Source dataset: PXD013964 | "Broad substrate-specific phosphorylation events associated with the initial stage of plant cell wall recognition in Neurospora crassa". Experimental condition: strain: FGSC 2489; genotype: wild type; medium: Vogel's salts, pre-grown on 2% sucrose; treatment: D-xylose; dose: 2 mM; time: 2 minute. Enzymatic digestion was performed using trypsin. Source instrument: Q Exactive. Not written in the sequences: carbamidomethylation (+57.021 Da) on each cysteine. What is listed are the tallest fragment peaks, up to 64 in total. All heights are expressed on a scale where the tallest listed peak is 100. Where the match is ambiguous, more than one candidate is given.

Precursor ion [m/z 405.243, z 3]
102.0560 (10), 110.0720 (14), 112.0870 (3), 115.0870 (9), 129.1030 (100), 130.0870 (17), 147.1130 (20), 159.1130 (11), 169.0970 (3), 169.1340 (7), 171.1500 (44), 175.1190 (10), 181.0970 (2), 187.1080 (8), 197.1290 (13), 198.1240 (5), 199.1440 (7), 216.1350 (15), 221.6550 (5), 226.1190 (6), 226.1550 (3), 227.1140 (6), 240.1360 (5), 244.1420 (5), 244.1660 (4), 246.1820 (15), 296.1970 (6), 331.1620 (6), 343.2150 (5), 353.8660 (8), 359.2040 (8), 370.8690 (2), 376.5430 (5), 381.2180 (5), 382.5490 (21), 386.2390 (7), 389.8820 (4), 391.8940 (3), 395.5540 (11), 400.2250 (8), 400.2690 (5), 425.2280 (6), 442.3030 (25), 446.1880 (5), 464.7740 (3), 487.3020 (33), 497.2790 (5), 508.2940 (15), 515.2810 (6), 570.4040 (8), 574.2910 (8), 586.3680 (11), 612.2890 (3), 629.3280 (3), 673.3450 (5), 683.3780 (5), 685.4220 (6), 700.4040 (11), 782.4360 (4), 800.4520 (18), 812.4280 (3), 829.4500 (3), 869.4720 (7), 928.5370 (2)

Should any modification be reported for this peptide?
No modifications to list.

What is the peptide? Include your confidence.
VVSKDDKPVVK 99%

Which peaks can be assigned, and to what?
129.1030 = y(1)-18; 130.0870 = y(1)-17; 147.1130 = y(1); 171.1500 = a(2); 199.1440 = b(2); 221.6550 = y(4)^2; 246.1820 = y(2); 296.1970 = internal PVV; 331.1620 = internal SKD; 343.2150 = y(6)^2; 442.3030 = y(4); 446.1880 = internal SKDD; 464.7740 = y(8)^2; 508.2940 = y(9)^2; 570.4040 = y(5); 685.4220 = y(6); 782.4360 = y(7)-18; 800.4520 = y(7); 869.4720 = b(8); 928.5370 = y(8)

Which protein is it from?
Endoplasmic reticulum chaperone BiP (grp78, P78695), residues 129 to 139.

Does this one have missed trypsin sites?
The number of missed sites is 1: after K4.